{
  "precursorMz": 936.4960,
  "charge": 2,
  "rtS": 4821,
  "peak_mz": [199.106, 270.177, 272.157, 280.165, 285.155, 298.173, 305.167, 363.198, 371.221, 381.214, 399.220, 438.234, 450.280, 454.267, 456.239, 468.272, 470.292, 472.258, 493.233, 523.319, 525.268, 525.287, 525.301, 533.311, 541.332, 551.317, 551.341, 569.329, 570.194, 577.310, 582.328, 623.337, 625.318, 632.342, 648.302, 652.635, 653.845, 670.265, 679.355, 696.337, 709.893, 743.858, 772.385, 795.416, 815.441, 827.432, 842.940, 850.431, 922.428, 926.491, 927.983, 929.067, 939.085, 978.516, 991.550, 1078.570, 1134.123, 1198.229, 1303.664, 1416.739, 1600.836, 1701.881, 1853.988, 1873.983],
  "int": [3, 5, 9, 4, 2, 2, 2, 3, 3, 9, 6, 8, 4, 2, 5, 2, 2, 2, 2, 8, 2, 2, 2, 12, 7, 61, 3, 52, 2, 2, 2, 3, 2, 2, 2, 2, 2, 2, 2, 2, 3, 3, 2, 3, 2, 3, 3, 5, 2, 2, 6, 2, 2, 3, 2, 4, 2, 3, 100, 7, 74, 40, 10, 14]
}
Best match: AVTPSIPEVQQEFASLR - tentative
Annotated peaks: TP internal 199.106, b_3 272.157, VTP-H2O internal 280.165, VTP internal 298.173, TPSI internal 399.220, b_5-H2O 438.234, b_5 456.239, a_6 541.332, b_6-H2O 551.317, b_6 569.329, PSIPEV internal 623.337, b_8 795.416, y_15-NH3^2+ 842.940, y_7 850.431, precursor-NH3^2+ 927.983, y_8 978.516, y_11 1303.664, y_12 1416.739, y_14 1600.836, y_15 1701.881

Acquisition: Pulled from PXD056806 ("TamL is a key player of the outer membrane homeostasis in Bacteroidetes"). The sample material stems from Flavobacterium johnsoniae. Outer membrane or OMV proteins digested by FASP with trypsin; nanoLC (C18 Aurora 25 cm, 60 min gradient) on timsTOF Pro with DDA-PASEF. The proteins had been digested by trypsin. Spectrometer: timsTOF Pro.